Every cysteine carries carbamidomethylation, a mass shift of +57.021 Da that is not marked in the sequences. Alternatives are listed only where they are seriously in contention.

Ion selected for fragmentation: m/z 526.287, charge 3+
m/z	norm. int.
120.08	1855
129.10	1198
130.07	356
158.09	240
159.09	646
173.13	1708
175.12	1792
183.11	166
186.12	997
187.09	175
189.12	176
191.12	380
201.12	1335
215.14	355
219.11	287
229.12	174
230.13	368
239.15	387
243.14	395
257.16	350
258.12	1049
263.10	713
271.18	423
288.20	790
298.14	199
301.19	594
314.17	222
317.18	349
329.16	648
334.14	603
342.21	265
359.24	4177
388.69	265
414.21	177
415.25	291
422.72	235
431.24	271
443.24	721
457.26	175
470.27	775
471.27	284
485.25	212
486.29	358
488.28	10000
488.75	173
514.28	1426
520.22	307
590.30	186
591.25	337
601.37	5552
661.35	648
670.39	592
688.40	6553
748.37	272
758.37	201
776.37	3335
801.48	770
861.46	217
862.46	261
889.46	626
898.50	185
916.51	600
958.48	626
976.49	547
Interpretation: GKAWAFDLSLEALR (confident, 99%)
Modifications: none | Calculated monoisotopic mass: 1575.8409 Da | Explained intensity: 90% | Backbone bonds with an ion: 12 of 13 | Order not shown by the fragments: G1-K2
Peak labels:
120.08 b3-H2O²⁺
158.09 y1-NH3
159.09 immonium W
173.13 internal LS-CO
175.12 y1
183.11 internal LS-H2O
186.12 b2
191.12 internal AF-CO
201.12 internal LS
219.11 internal AF
229.12 internal DL
230.13 internal AW-CO
239.15 b3-H2O
257.16 b3
258.12 internal AW
263.10 internal FD
271.18 y2-NH3
288.20 y2
301.19 y5²⁺
314.17 internal LEA
329.16 internal AWA
334.14 internal AFD
342.21 y3-NH3
359.24 y3
388.69 b7²⁺
415.25 a4
443.24 b4
457.26 internal KAWA
470.27 y4-H2O
488.28 y4
488.75 b9²⁺
514.28 b5
601.37 y5
661.35 b6
670.39 y6-H2O
688.40 y6
748.37 a7
758.37 b7-H2O
776.37 b7
801.48 y7
861.46 a8
889.46 b8
898.50 y8-H2O
916.51 y8
958.48 b9-H2O
976.49 b9

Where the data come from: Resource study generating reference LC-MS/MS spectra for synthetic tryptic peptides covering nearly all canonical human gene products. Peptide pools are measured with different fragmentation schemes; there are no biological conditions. The sample: run type: standard. Fragmentation | HCD. Sample: chemically synthesised peptides.